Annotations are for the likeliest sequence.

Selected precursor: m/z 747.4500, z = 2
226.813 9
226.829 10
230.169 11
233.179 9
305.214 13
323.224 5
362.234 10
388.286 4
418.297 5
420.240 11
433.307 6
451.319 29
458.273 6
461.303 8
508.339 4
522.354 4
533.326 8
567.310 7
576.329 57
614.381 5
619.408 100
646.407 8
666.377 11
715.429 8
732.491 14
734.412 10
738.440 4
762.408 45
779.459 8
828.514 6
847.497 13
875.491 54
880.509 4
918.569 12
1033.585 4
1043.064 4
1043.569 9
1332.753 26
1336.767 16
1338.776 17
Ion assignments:
- 451.319: y1+
- 522.354: y2+
- 619.408: y3+
- 732.491: y4+
- 918.569: y5+
- 362.234: b1+
- 461.303: b2+
- 576.329: b3+
- 762.408: b4+
- 875.491: b5+
- 433.307: a2+
- 734.412: a4+
- 847.497: a5+
- 738.440: parent-H2O++
- 305.214: cleaved tag
First choice: [+304.2071]-GVDWLPAK[+304.2071]
Probability: 99%
Elemental formula: C58[13C]14H114N12[15N]4O17
Theoretical neutral mass: 1492.8899 Da
Precursor error: -3.0 ppm
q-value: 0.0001
Stretches of unproven order: none

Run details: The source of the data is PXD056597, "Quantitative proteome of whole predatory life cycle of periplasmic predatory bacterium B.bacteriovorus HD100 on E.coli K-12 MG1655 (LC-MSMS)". The origin of the sample is Bdellovibrio bacteriovorus HD100. Recorded for this sample: strain: HD100 and K-12 MG1655; material: cell pellet; genotype: wild type; medium: Ca/HEPES buffer. Digestion: trypsin. Source instrument: Orbitrap Fusion Lumos.